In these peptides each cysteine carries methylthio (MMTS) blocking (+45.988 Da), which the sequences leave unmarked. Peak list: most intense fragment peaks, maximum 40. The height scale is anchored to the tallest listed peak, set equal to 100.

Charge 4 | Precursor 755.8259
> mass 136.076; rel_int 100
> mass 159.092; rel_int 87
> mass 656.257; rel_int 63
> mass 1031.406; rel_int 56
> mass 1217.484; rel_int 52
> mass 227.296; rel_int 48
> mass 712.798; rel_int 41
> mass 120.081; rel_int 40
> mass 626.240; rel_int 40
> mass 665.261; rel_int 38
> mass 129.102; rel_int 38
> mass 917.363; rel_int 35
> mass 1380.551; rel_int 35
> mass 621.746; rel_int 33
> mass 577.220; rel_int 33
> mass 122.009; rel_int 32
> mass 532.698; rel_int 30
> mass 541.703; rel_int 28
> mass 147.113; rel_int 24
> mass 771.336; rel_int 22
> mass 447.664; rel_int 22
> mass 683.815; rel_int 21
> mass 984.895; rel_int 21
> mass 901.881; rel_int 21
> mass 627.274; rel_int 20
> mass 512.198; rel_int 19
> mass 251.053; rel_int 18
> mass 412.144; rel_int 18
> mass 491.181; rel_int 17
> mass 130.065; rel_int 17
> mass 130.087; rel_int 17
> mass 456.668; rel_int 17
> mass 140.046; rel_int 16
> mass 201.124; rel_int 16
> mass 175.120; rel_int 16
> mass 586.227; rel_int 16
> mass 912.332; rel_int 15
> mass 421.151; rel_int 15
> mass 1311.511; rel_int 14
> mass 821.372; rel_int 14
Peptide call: AHHCGMGTASTAASIVVYWNYQNSTCR 0.99
Modifications: only the fixed ones
Elemental formula: C126H190N38O39S5
Calculated mass: 3019.2656 Da
Error: +2.9 ppm
Intensity explained: 71%
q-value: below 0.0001
Taxon: Achromobacter lyticus
Precursor neutral mass: 3019.274 Da
Cleavage: one end was not made by the enzyme
Peaks accounted for:
Y immonium	136.076
W immonium	159.092
y1	175.120
int. SI	201.124
int. TC	251.053
b8-H2O²⁺	412.144
b8²⁺	421.151
b9-H2O²⁺	447.664
b9²⁺	456.668
b10-H2O²⁺	491.181
y4	512.198
b11-H2O²⁺	541.703
b12-H2O²⁺	577.220
b12²⁺	586.227
b13²⁺	621.746
y5	626.240
b14-H2O²⁺	656.257
b14²⁺	665.261
b15-H2O²⁺	712.798
b16²⁺	771.336
b9	912.332
y7	917.363
y8	1031.406
y9	1217.484
b14-H2O	1311.511
y10	1380.551

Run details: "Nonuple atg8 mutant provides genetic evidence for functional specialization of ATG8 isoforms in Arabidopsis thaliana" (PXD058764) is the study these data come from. Organism: Arabidopsis thaliana. Recorded for this sample: strain: Col-0; material: seedlings, 7-day-old; extract: streptavidin pull-down of biotinylated proteins, on-bead trypsin digest. Proteins were proteolysed with trypsin. Peptides were fragmented with HCD and the spectra were recorded on Orbitrap Exploris 480.